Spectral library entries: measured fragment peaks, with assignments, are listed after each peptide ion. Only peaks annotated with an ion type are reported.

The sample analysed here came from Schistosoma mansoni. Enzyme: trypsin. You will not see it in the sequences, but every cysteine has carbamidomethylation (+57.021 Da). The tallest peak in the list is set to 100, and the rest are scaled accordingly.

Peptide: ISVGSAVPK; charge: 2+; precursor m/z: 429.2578
60.044 2 imm S
72.081 24 imm V
84.081 11 imm K-NH3
86.097 100 imm L/I
129.102 12 y1-H2O
130.086 5 y1-NH3
143.118 7 int(AV-CO)
147.113 8 y1
159.112 3 int(SV-CO)
171.112 3 int(AV)
173.128 12 a2
183.112 4 b2-H2O
187.108 1 int(SV)
197.128 2 int(VP)
198.087 3 int(GSA-H2O)
201.123 11 b2
216.098 4 int(GSA)
226.154 4 y2-H2O
240.134 1 int(SAV-H2O)
244.165 23 y2
258.143 2 int(SAV)
315.165 8 int(VGSA)
343.234 1 y3
558.321 2 y6
657.391 1 y7
744.423 1 y8
Estimated probability: 99%

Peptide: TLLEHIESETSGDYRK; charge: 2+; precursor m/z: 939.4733
129.102 40 y1-H2O
130.086 9 y1-NH3
136.076 19 imm Y
147.113 17 y1
187.144 36 a2
197.128 7 b2-H2O
215.138 42 b2
223.155 18 int(HI-CO)
227.176 4 int(LL)
243.134 12 int(LE)
249.097 15 int(EH-H2O)
251.150 15 int(HI)
267.108 19 int(EH)
328.222 8 b3
362.180 12 int(LEH-H2O)
380.191 29 int(LEH)
457.265 4 b4
466.277 94 y3
493.279 4 int(LLEH)
566.328 22 a5
576.311 5 b5-H2O
594.323 45 b5
689.390 4 b6-H2O
707.406 15 b6
826.409 16 y7
930.957 4 p-NH3++
1025.462 6 y9-NH3
1042.489 29 y9
1153.521 22 y10-H2O
1171.521 100 y10
1284.602 64 y11
1412.671 5 b13
1421.658 37 y12
1422.661 38 y12 13C
1550.711 16 y13
Estimated probability: 90%